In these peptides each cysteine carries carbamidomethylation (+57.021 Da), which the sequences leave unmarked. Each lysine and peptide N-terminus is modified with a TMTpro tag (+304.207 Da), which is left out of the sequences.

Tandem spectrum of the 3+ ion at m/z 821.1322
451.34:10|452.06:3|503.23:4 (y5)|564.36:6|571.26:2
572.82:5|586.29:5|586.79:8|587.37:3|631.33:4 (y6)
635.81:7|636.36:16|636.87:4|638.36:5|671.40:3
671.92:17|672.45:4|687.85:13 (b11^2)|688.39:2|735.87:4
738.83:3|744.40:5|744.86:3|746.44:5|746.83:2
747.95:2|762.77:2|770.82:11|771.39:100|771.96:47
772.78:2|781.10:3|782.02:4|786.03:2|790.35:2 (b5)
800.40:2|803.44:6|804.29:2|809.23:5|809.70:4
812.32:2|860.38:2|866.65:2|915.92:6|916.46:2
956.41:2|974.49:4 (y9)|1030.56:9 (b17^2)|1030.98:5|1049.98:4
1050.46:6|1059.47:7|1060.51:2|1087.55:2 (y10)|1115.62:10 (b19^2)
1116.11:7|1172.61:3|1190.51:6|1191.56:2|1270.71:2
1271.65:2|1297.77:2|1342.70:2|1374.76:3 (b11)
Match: EITAATGTLLVLDEVQTGIGR
How sure: 0.90
Lower-ranked matches: nothing close
Modified residues: only the fixed ones
Elemental formula: C101[13C]7H186N26[15N]2O36
Error: -0.5 ppm
Share of listed intensity explained: 12%
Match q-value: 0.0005
From protein: Acetylornithine aminotransferase (argD, A0A291Q3S8)
Species: Streptomyces formicae
Residues whose order the peaks leave open: E1-A5, T6-V11, D13-V15, G18-I19, G20-R21

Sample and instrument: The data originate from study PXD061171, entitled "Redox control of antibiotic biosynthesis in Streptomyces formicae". The sample under study is from Streptomyces formicae. Sample details: material: whole-cell biomass; medium: SFM agar; time: 5 days growth. The proteins had been digested by trypsin. Mass spectrometer Orbitrap Eclipse, fragmentation CID. Fragments were measured at unit resolution, so match them within 0.5 m/z.